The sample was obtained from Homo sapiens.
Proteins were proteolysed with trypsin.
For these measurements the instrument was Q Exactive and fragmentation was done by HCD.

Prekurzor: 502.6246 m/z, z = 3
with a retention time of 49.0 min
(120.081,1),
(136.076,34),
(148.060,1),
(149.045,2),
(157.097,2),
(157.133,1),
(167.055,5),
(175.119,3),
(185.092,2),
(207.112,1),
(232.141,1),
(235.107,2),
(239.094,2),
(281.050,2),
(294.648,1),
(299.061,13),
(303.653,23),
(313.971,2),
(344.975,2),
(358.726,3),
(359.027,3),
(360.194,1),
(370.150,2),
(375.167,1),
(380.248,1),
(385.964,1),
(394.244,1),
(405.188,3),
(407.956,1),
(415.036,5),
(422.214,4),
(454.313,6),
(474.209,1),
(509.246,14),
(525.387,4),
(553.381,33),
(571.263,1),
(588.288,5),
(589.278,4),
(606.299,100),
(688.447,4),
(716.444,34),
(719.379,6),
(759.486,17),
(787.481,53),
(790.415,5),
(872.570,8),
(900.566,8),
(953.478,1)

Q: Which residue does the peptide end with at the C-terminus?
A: R, arginine.

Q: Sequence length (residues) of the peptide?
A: The peptide has 13 residues.

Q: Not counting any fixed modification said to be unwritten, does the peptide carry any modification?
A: Yes - oxidation to kynurenine on W11.

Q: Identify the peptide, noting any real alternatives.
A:
1) RLLAVYALPSW[Trp->Kynurenin]GR | 90%

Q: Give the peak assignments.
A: 136.076 Y immonium; 157.097 int. PS-CO; 175.119 y(1)+; 185.092 int. PS; 207.112 int. YA-CO; 232.141 y(2)+; 235.107 int. YA; 294.648 y(5)-H2O++; 303.653 y(5)++; 358.726 b(6)++; 360.194 y(6)++; 375.167 int. PSW[Trp->Kynurenin]; 394.244 b(7)++; 405.188 y(3)-NH3+; 422.214 y(3)+; 454.313 b(4)+; 509.246 y(4)+; 525.387 a(5)+; 553.381 b(5)+; 588.288 y(5)-H2O+; 606.299 y(5)+; 688.447 a(6)+; 716.444 b(6)+; 719.379 y(6)+; 759.486 a(7)+; 787.481 b(7)+; 790.415 y(7)+; 872.570 a(8)+; 900.566 b(8)+; 953.478 y(8)+

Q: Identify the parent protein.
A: E3 ubiquitin-protein ligase RNF31 (RNF31, Q96EP0), residues 646 to 658.

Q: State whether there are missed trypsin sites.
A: The number of missed sites is 1: after R1.

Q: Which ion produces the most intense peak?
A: m/z 606.299: y(5)+, the last 5 residues (PSWGR), charge 1+.